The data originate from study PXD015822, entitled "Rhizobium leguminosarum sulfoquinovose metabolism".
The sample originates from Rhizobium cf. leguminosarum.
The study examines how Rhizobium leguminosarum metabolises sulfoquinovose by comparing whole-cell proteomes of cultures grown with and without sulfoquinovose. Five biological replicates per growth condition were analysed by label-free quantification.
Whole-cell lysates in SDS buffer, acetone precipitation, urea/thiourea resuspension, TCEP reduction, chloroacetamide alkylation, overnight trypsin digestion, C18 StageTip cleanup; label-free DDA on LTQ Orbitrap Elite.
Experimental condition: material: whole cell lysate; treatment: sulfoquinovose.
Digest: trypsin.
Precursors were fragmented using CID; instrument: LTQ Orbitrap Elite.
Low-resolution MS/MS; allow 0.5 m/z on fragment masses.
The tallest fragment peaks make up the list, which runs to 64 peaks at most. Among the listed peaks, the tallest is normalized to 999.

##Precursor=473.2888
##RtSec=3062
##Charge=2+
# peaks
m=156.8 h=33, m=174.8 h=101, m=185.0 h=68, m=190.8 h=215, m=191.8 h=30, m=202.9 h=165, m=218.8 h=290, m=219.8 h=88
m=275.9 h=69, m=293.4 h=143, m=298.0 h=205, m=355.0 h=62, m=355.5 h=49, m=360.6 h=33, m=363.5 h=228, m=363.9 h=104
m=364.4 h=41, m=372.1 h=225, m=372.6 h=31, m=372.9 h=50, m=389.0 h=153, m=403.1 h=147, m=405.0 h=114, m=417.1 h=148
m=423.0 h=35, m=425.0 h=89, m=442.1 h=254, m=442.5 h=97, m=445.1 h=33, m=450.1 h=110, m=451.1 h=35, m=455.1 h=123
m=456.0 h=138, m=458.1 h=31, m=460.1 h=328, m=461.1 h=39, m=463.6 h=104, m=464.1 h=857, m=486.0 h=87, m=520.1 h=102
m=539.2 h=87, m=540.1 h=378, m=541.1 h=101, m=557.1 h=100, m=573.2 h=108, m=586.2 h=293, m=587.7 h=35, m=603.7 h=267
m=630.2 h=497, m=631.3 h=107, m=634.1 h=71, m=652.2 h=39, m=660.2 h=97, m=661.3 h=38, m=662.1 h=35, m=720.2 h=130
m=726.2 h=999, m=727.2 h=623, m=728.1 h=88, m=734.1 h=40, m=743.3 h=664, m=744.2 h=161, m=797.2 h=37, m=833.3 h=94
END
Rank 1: TTLGLALTR [high]
Formula: C41H76N12O13
Mass error: -2.6 ppm
Explained intensity: 42%
Measured neutral mass: 944.563 Da
Order taken from the database: T8-R9
Assignments: {"y1 or a2": 174.8, "b2-H2O": 185.0, "b2": 202.9, "y2": 275.9, "b3-H2O": 298.0, "b4-H2O": 355.0, "y3-NH3 or y7²⁺": 372.1, "y3": 389.0, "y4-H2O": 442.1, "y4": 460.1, "y4 iso1": 461.1, "prec-H2O²⁺": 464.1, "b5": 486.0, "b6-H2O": 539.2, "b6": 557.1, "y5": 573.2, "y6": 630.2, "y6 iso1": 631.3, "b7-H2O": 652.2, "y7": 743.3, "y7 iso1": 744.2}